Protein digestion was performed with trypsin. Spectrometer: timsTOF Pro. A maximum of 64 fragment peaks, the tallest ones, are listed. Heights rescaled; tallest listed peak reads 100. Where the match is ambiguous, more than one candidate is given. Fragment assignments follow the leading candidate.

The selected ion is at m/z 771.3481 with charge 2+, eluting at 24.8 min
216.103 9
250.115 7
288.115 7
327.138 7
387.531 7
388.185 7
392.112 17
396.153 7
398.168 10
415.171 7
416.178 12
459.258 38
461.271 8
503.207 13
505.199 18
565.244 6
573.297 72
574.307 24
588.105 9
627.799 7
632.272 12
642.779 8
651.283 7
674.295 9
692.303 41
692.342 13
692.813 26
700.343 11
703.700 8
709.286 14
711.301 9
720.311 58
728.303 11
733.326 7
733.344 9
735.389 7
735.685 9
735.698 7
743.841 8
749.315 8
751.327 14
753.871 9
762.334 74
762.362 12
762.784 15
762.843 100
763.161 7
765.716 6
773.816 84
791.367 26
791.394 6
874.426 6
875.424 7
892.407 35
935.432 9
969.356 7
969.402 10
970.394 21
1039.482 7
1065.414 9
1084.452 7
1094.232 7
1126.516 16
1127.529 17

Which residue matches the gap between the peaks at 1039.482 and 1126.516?
The two peaks differ by 87.034; this matches serine (S), residue mass 87.032.

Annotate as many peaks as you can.
b3 at 288.12, a5 at 388.19, b5-H2O at 398.17, b5 at 416.18, y5 at 459.26, b6 at 503.21, y6 at 573.30, y12²⁺ at 627.80, b7-H2O at 632.27, y13²⁺ at 692.30, b8-H2O at 733.33, b8 at 751.33, precursor-H2O²⁺ at 762.33, precursor-NH3²⁺ at 762.84, y7 at 791.37, y8 at 892.41, b9 at 969.40, y9 at 1039.48, b10-H2O at 1065.41, y10 at 1126.52

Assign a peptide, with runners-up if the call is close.
SAEGASFTW(+31.99)NPTGGK
Certainty: high, 90%

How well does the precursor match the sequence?
The calculated m/z is 771.3470, so the error is +1.5 ppm.

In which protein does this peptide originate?
Ig-like domain-containing protein (A5D7Q2), residues 287 to 301 (shared; other genes: 1).

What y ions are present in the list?
y5, y6, y7, y8, y9, y10, y12 and y13.

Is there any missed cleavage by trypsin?
No.